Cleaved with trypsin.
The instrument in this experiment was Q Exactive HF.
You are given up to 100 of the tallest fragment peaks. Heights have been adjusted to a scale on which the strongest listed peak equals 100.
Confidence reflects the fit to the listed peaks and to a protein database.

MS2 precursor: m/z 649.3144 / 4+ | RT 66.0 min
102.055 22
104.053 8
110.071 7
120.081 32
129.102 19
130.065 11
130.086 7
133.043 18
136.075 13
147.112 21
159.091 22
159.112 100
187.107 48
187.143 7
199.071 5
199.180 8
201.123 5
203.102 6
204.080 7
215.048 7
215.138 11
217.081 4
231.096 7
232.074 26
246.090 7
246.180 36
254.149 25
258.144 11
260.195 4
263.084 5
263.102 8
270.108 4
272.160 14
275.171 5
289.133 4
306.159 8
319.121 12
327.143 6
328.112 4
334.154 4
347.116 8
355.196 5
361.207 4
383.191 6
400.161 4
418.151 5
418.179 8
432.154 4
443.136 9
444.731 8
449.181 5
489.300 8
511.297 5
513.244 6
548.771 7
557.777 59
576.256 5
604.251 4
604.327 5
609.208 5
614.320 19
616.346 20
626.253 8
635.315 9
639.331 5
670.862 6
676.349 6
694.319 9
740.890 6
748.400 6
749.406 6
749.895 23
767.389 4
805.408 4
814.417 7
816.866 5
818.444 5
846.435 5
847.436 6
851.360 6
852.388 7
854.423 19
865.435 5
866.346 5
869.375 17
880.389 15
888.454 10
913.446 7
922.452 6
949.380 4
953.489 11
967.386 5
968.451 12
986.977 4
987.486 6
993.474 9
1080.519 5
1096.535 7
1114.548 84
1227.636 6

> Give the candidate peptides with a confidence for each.
SVAC[Carbamidomethyl]WFDTEGTLIPEHFDKDVK, probability 0.99

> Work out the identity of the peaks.
102.055: imm(E), 110.071: imm(H), 120.081: imm(F), 129.102: y1-H2O, 130.086: y1-NH3, 133.043: imm(C(cam)), 147.112: y1, 159.091: imm(W), 159.112: a2, 187.107: b2, 187.143: int(TL-CO), 199.071: int(DT-H2O), 203.102: int(TE-CO), 204.080: int(AC[Carbamidomethyl]-CO), 215.138: int(TL), 217.081: int(DT), 231.096: int(TE), 232.074: int(AC[Carbamidomethyl]), 246.180: y2, 254.149: int(GTL-H2O), 258.144: b3, 263.102: int(FD), 272.160: int(GTL), 306.159: int(WF-CO), 319.121: int(C[Carbamidomethyl]W-CO), 334.154: int(WF), 347.116: int(C[Carbamidomethyl]W), 361.207: y3, 400.161: b4-H2O, 418.151: int(AC[Carbamidomethyl]W), 444.731: y7++, 449.181: int(WFD), 489.300: y4, 548.771: y9-H2O++, 557.777: y9++, 576.256: a5, 604.251: b5, 604.327: y5, 609.208: int(C[Carbamidomethyl]WFD), 614.320: y10++, 626.253: int(PEHFD), 670.862: y11++, 740.890: y13-H2O++, 749.895: y13++, 805.408: y14-H2O++, 814.417: y14++, 866.346: b7, 888.454: y7, 913.446: y16-H2O++, 922.452: y16++, 949.380: b8-H2O, 967.386: b8, 986.977: y17-H2O++, 987.486: y17-H2O++ isotope, 1080.519: y18-NH3++, 1096.535: y9-H2O, 1114.548: y9, 1227.636: y10

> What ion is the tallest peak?
The peak at m/z 159.112 belongs to a2, i.e. the first 2 residues (SV), charge 1+, minus CO.

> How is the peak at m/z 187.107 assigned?
m/z 187.107 is b2: the first 2 residues (SV), charge 1+.